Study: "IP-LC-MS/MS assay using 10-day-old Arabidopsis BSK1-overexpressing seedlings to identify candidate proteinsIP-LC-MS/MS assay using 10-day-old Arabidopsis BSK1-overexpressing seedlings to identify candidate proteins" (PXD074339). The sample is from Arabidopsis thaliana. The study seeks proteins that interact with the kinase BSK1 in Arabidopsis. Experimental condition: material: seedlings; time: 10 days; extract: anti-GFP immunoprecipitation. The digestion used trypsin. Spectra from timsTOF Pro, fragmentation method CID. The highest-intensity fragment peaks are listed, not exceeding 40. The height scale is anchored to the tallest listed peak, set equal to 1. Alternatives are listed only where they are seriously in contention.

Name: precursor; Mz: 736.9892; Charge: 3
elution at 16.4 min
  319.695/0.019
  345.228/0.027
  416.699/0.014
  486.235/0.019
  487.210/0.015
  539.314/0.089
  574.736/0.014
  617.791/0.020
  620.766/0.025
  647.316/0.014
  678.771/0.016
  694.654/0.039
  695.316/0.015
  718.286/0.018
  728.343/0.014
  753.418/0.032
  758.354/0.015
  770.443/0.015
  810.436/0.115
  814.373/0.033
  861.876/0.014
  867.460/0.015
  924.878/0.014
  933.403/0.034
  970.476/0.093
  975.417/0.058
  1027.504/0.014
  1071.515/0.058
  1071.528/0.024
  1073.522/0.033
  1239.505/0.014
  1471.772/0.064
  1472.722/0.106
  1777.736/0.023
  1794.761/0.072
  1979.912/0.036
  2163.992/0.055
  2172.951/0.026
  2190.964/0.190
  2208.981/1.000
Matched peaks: y3 +VAR at 345.228; y5 +GH at 539.314; y6++ +V at 319.695; y7 +D at 753.418; y8 +G at 810.436; y9 +C[Carbamidomethyl] at 970.476; y10 +T at 1071.515; y11++ +Y at 617.791; y17 at 1794.761; b8 at 758.354; b10 +GC[Carbamidomethyl] at 975.417; y17-NH3 at 1777.736; precursor at 2208.981
Rank 1: [Carbamidomethyl]-GATKGGNDGC[Carbamidomethyl]YTC[Carbamidomethyl]GDVGHVAR
Estimated probability: 25%
Lower-ranked matches: GATK[Carbamidomethyl]GGNDGC[Carbamidomethyl]YTC[Carbamidomethyl]GDVGHVAR 10%
The doubt is over which residue is modified.